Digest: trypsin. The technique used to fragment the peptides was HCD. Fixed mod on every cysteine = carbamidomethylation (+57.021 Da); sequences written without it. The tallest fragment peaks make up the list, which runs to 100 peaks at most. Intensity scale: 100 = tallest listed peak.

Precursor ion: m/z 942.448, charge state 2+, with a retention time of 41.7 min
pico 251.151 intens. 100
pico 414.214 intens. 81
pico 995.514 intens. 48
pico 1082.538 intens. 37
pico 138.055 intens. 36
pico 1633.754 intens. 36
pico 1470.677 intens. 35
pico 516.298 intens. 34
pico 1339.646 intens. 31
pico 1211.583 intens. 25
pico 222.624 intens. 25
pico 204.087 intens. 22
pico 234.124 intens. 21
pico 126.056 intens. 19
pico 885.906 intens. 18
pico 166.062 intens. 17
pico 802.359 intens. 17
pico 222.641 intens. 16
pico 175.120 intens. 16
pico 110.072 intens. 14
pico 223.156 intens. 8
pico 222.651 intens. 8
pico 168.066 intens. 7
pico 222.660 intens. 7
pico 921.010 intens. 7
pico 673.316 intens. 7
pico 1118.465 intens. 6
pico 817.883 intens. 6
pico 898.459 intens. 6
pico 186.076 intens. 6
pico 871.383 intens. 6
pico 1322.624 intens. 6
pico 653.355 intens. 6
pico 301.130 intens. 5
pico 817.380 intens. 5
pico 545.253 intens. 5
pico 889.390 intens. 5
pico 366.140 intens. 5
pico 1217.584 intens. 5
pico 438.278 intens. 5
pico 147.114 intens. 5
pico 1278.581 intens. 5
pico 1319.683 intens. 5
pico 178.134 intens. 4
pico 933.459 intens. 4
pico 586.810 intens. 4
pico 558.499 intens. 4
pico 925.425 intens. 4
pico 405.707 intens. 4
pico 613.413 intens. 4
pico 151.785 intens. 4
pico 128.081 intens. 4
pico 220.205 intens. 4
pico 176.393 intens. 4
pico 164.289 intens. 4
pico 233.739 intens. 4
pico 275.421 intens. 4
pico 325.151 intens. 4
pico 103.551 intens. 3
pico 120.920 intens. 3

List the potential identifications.
LHYMQESPGTSHPMLR, 99%

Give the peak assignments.
110.072 is H immonium, 175.120 is y1, 223.156 is a2, 251.151 is b2, 301.130 is internal HY, 414.214 is b3, 516.298 is y4, 545.253 is b4, 653.355 is y5, 673.316 is b5, 802.359 is b6, 817.380 is y14 2+, 817.883 is y14 2+ iso1, 871.383 is b7-H2O, 885.906 is y15 2+, 889.390 is b7, 898.459 is y8, 995.514 is y9, 1082.538 is y10, 1211.583 is y11, 1322.624 is y12-NH3, 1339.646 is y12, 1470.677 is y13, 1633.754 is y14

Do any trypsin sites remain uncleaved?
No missed cleavages.

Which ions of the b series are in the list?
b2, b3, b4, b5, b6 and b7.

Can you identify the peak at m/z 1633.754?
m/z 1633.754 is labelled y14, which refers to the last 14 residues (YMQESPGTSHPMLR), charge 1+.